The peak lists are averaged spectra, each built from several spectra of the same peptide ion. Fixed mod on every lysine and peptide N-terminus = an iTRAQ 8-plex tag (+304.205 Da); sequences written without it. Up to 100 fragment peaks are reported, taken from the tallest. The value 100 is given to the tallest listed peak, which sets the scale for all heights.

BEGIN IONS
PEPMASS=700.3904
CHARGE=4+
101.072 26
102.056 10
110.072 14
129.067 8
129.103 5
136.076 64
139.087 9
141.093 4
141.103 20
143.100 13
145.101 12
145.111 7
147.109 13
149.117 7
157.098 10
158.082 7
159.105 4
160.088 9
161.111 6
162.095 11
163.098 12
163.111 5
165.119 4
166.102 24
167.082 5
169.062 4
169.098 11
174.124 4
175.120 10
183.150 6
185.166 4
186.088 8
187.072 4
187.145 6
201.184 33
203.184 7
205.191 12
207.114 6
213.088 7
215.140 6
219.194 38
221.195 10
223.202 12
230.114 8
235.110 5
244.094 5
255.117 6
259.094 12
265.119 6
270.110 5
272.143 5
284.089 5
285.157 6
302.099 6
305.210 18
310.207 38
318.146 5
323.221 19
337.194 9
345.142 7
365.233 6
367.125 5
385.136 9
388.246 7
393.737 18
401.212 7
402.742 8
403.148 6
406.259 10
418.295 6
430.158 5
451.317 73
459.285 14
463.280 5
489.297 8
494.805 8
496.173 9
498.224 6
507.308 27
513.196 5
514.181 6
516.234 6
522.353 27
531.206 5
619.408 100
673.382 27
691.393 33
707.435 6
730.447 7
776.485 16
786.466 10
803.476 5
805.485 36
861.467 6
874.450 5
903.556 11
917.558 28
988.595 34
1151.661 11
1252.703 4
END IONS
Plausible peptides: {"TTPSIIAYTQDGETLVGQPAK": "99%"}
Modified residues: only the fixed ones; Chemical formula: C110[13C]14H204N30[15N]2O40; Bond coverage: 12 of 20; From protein: Chaperone protein DnaK (dnaK, P0A6Y8); Residues: 35-55; Protein's organism: Escherichia coli; Stretches of unproven order: P3-S4, Q10-L15, G17-Q18
Explained peaks:
  101.072 Imm-Q
  102.056 Imm-E
  129.103 int VG-CO
  136.076 Imm-Y
  141.103 int PA-CO
  157.098 int VG
  169.062 int GE-H2O
  169.098 int PA
  186.088 int GQ
  187.072 int GE
  187.145 int TL-CO
  207.114 int AY-CO
  215.140 int TL
  230.114 int TQ
  235.110 int AY
  244.094 int QD
  265.119 int YT
  284.089 int DGE-H2O
  285.157 int VGQ
  302.099 int DGE
  305.210 cleaved tag
  310.207 y3++
  345.142 int TQD
  402.742 y5++
  403.148 int DGET
  406.259 b1+
  430.158 int QDGE
  451.317 y1+
  489.297 b2-H2O+
  507.308 b2+
  522.353 y2+
  619.408 y3+
  673.382 b4-H2O+
  691.393 b4+
  786.466 b5-H2O+
  903.556 y6+
  917.558 b6+
  988.595 b7+
  1151.661 b8+
  1252.703 b9+

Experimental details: The sample was taken from Escherichia coli. How were the ions fragmented? By HCD.